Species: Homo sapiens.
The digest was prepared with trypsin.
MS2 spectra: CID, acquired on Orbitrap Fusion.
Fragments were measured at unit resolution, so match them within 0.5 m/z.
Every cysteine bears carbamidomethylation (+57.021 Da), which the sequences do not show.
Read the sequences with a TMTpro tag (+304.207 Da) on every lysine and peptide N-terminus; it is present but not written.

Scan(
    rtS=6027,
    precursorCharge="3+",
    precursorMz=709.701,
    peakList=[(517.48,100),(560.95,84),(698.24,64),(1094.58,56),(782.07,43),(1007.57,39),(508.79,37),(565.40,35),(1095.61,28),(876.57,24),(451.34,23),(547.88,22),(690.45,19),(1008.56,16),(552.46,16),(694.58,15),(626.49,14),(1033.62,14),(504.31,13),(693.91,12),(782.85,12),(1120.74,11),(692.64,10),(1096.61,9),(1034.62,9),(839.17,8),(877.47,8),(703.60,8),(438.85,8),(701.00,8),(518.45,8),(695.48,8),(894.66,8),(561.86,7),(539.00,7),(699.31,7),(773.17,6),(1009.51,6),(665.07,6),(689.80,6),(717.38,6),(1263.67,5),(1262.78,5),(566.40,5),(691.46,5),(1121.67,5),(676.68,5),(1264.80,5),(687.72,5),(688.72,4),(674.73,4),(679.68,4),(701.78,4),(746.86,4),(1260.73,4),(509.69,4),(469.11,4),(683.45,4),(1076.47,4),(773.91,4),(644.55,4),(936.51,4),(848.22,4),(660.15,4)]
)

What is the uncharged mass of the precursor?
2126.081 Da [(m/z − 1.00728) × 3].

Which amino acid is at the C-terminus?
Lysine, written K.

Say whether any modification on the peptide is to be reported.
None to report.

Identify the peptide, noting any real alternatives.
* QGAEWMSPNQENK (confidence 99%)

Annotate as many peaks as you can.
y1 = 451.34; y2 = 565.40; y3 = 694.58; y5 = 936.51; y6 = 1033.62; y6^2+ = 517.48; y7 = 1120.74; y7^2+ = 560.95; y8^2+ = 626.49; b4 = 690.45; b5 = 876.57; b6 = 1007.57; b6^2+ = 504.31; b7 = 1094.58; b7^2+ = 547.88; b10^2+ = 717.38; b11^2+ = 782.07; b12^2+ or y12-H2O^2+ = 839.17; y2 isotope = 566.40; b4 isotope = 691.46; y3 isotope = 695.48; b5 isotope = 877.47; b6 isotope = 1008.56; y6 isotope = 1034.62; b7 isotope = 1095.61; y7 isotope = 1121.67

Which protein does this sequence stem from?
Protocadherin-9 (PCDH9, Q9HC56), residues 852 to 864.